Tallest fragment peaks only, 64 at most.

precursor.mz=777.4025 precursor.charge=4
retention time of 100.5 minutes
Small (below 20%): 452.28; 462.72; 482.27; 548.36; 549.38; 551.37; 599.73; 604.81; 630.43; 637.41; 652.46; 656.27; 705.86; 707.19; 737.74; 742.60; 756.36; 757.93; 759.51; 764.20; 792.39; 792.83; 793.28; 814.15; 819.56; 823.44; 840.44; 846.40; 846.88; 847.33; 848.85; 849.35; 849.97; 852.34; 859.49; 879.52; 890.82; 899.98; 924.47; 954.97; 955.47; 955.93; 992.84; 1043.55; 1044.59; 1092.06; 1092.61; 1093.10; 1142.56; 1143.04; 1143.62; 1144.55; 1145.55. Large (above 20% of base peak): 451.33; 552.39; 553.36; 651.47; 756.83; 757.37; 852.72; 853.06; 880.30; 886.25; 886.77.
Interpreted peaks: 451.33 [y1]; 552.39 [y2]; 651.47 [y3]; 879.52 [y5]; 1092.06 [y18²⁺]; 1142.56 [y19²⁺]; 637.41 [b3]; 823.44 [b4]; 924.47 [b5]; 756.83 [b11²⁺]; 792.39 [b12²⁺]; 848.85 [b13²⁺]; 954.97 [y15²⁺ or b15-H2O²⁺]; 452.28 [y1+i]; 553.36 [y2+i]; 652.46 [y3+i]
Call: [+304.2071]-AC[+57.0215]TWTGGC[+57.0215]TNVALTEGMIDLVTK[+304.2071] - 0.99
Elemental formula: C121[13C]14H222N30[15N]4O42S3
Explained intensity: 40%
Protein: Outer membrane stress sensor protease DegS (KY5_2774, A0A291Q840)
Position in protein: 414-436
Precursor neutral mass: 3105.581 Da
Stretches of unproven order: A1-T3, G6-V11, T14-I18, D19-L20

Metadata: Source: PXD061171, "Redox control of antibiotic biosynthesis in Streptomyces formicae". Taxonomy: Streptomyces formicae. The sample: material: whole-cell biomass; medium: SFM agar; time: 5 days growth. Digestion enzyme: trypsin. Instrument used: Orbitrap Eclipse. Fragmentation used: CID. MS2 resolution: low (0.5 m/z tolerance).